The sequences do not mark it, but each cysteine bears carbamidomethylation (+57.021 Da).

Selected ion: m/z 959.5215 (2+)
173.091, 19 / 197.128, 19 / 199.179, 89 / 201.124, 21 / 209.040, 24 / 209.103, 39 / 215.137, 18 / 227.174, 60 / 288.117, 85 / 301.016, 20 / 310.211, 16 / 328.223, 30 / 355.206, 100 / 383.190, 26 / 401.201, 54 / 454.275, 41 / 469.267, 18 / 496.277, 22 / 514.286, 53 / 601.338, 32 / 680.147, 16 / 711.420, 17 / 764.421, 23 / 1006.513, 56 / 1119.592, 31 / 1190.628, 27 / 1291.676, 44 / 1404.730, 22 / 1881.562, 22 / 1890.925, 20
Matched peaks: 173.091 -> internal TA, 197.128 -> internal LT-H2O, 199.179 -> a2, 201.124 -> y2-NH3, 209.103 -> internal HA, 215.137 -> internal LT, 227.174 -> b2, 288.117 -> internal TAD, 310.211 -> b3-H2O, 328.223 -> b3, 355.206 -> y3, 401.201 -> internal LTAD, 454.275 -> y4, 496.277 -> b5-H2O, 514.286 -> b5, 601.338 -> y5, 764.421 -> y6, 1006.513 -> y8, 1119.592 -> y9, 1190.628 -> y10, 1291.676 -> y11
Proposed peptide: ILTADLTAINQYFVHAK
Estimated probability: 99%
PTMs: none
Chemical formula: C89H140N22O25
Monoisotopic mass: 1917.0360 Da
Intensity explained: 83%
Cleavages seen: 11 of 16
Organism: Nitrospira moscoviensis
Observed mass: 1917.028 Da

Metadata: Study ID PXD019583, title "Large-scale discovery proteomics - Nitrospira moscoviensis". Sample from Nitrospira moscoviensis. Cleavage enzyme: trypsin. The mass spectrometer was Q Exactive.